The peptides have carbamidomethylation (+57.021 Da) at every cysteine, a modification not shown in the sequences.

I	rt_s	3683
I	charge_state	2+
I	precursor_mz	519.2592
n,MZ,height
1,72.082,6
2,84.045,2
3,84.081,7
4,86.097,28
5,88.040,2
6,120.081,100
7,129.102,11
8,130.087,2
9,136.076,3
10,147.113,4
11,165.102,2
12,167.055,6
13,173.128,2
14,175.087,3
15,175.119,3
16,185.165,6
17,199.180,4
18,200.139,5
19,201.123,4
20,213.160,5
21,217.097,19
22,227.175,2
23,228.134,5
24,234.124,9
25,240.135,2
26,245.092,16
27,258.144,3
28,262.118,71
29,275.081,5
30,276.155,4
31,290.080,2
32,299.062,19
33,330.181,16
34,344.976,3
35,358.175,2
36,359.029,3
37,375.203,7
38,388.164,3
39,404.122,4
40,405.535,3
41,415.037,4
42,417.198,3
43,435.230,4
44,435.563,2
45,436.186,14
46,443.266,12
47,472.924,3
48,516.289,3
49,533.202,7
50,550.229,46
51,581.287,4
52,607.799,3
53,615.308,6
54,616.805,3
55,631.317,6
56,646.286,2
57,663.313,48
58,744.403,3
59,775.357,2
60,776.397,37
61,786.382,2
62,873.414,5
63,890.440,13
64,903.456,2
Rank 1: FNIINCEK [99%]
Modified residues: only the fixed ones
Formula: C45H72N12O14S
Monoisotopic mass: 1036.5012 Da
Bonds covered: 7 of 7
Neutral mass: 1036.504 Da
Marked peaks:
E-H2O immonium	84.045
K-NH3 immonium	84.081
L/I immonium	86.097
F immonium	120.081
y1-H2O	129.102
y1-NH3	130.087
y1	147.113
II-CO internal	199.180
NI-CO internal	200.139
II internal	227.175
NI internal	228.134
a2	234.124
b2-NH3	245.092
y2-H2O	258.144
b2	262.118
NC internal	275.081
y2	276.155
CE internal	290.080
b3-NH3	358.175
b3	375.203
INC internal	388.164
NCE internal	404.122
y3	436.186
y4-NH3	533.202
y4	550.229
y5-NH3	646.286
y5	663.313
y6	776.397
y7-NH3	873.414
y7	890.440

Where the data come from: This sample is of Homo sapiens origin. Sample conditions: strain: HEK293T; material: cells. The protease here was trypsin. These are HCD spectra.